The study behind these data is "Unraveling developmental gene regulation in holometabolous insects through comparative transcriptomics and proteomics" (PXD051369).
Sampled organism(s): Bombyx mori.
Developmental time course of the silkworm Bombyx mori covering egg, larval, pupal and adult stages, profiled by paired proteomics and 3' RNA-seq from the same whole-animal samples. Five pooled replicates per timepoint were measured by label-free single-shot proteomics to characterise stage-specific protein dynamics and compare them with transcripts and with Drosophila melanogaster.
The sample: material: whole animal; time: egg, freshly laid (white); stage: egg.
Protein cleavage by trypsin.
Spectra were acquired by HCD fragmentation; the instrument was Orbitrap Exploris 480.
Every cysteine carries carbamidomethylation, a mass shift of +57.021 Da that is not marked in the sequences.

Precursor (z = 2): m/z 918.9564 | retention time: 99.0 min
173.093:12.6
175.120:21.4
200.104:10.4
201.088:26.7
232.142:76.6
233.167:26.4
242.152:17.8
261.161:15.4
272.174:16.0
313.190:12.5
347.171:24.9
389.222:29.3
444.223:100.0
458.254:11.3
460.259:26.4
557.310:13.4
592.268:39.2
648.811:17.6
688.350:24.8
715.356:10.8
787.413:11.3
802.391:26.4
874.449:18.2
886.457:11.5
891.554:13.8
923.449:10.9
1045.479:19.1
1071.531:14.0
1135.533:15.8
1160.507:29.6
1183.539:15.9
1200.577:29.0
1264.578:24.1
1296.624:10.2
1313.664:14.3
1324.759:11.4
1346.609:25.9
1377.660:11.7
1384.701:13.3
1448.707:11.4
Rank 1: FLQAIENM[Oxidation]SVMLPN[Deamidated]GR [secure, 99%]
Molecular formula: C79H129N21O25S2
Mass error: +3.9 ppm
Explained intensity: 65%
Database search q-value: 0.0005
Stretches of unproven order: F1-L2, N7-M8
Explained peaks: 175.120 [y1], 232.142 [y2], 347.171 [y3], 444.223 [y4], 557.310 [y5], 688.350 [y6], 787.413 [y7], 874.449 [y8], 1135.533 [y10], 1264.578 [y11], 1377.660 [y12], 1448.707 [y13], 261.161 [b2], 389.222 [b3], 460.259 [b4], 1071.531 [y10-CH4SO], 1200.577 [y11-CH4SO], 1313.664 [y12-CH4SO], 1384.701 [y13-CH4SO], 233.167 [a2], 200.104 [internal QA], 242.152 [internal LQ], 313.190 [internal LQA]